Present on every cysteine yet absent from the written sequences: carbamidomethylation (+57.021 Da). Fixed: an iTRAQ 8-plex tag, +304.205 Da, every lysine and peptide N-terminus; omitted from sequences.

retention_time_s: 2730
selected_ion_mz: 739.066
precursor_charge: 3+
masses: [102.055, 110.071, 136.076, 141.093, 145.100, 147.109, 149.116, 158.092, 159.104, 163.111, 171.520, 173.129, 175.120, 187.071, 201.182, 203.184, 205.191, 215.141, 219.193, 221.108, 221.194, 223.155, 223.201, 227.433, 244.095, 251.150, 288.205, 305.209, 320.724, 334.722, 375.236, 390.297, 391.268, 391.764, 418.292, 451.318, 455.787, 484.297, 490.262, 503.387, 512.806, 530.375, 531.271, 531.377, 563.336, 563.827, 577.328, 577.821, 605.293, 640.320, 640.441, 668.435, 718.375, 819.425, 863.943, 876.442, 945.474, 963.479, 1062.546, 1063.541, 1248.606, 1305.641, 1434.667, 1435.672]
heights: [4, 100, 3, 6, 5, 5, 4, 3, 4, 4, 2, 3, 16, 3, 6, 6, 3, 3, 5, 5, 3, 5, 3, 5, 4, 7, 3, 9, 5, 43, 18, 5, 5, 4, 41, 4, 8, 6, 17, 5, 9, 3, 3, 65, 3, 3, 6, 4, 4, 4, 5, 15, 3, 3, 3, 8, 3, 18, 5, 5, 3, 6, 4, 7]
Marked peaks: y1 +R 175.120 | y2 +I 288.205 | y3 +S 375.236 | y4 +D 490.262 | y5 +D 605.293 | y6 +I 718.375 | y7 +T 819.425 | y8 +G 876.442 | y9 +S 963.479 | y10 +V 1062.546 | y12 +GE 1248.606 | y13 +G 1305.641 | y14 +E 1434.667 | b1 +I 418.292 | b2 +L 531.377 | b3 +H 668.435 | b3²⁺ 334.722 | b4²⁺ +I 391.268 | b5²⁺ +E 455.787 | b6²⁺ +G 484.297 | b7²⁺ +G 512.806 | b8²⁺ +E 577.328 | y1-NH3 158.092 | y9-H2O 945.474 | a1 390.297 | a2 503.387 | a3 640.441 | internal-EG 187.071 | internal-TI 215.141 | internal-LH-CO 223.155 | internal-EGG 244.095 | internal-LH 251.150 | E immonium 102.055 | H immonium 110.071 | y10+i 1063.541 | y14+i 1435.672
Best candidate: ILHIEGGEVSGTIDDSIR
ID confidence: near certain, 99%
Elemental formula: C88[13C]7H159N26[15N]O33; Monoisotopic mass: 2214.1799 Da; Matched intensity: 80%; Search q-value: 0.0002; Protein match: Bifunctional UDP-N-acetylglucosamine 2-epimerase/N-acetylmannosamine kinase (GNE, A0A452G8I9); Location: 130-147; Neutral mass: 2214.176 Da; Order taken from the database: none

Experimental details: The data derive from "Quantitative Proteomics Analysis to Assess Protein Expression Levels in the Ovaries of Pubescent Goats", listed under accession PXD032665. The sample comes from Capra hircus. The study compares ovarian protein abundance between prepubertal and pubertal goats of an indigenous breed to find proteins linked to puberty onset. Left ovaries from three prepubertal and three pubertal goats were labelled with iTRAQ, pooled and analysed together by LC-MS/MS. Experimental condition: strain: Anhui white goat; material: ovary; itraq mix: prepubertal and pubertal ovaries. Proteins were subjected to digestion with trypsin. Acquisition instrument: Q Exactive HF.